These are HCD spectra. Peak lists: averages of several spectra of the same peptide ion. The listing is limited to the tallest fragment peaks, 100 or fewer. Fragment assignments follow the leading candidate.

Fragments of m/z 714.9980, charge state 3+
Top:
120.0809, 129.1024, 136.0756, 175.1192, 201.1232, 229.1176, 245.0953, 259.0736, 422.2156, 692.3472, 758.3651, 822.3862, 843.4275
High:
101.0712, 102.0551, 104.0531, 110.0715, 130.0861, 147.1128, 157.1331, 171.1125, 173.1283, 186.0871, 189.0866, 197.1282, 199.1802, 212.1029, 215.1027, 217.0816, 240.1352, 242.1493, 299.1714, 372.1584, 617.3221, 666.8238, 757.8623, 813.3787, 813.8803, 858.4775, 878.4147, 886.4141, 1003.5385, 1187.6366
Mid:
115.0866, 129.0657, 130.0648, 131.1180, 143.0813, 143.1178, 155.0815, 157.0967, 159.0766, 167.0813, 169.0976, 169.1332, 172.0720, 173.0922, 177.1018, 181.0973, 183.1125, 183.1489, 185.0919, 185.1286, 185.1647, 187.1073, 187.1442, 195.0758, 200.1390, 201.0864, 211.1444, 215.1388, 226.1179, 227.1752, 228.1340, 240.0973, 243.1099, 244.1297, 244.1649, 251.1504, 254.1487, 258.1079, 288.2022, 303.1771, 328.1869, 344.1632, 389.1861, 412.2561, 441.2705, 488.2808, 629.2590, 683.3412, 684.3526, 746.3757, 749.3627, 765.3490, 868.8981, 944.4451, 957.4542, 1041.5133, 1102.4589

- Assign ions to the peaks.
  175.1192,y1
488.2808,y4
617.3221,y5
746.3757,y6
843.4275,y7
422.2156,y7(2+)
1041.5133,y9
692.3472,y12(2+)
757.8623,y13(2+)
822.3862,y14(2+)
886.4141,y15(2+)
259.0736,b2
372.1584,b3
629.2590,b5
1102.4589,b9
683.3412,y12-H2O(2+)
749.3627,y13-NH3(2+)
813.3787,y14-H2O(2+)
813.8803,y14-NH3(2+)
195.0758,b2-CH4SO
344.1632,a3
389.1861,M[+15.9949]LQ internal
101.0712,immonium Q
102.0551,immonium E
104.0531,immonium M
758.3651,y13(2+) 13C

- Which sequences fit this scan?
  * Q[-17.0265]M[+15.9949]LQEMGREPTPEELAER (99%)

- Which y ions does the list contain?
  y1, y4, y5, y6, y7, y9, y12, y13, y14 and y15.

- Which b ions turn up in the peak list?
  b2, b3, b5 and b9.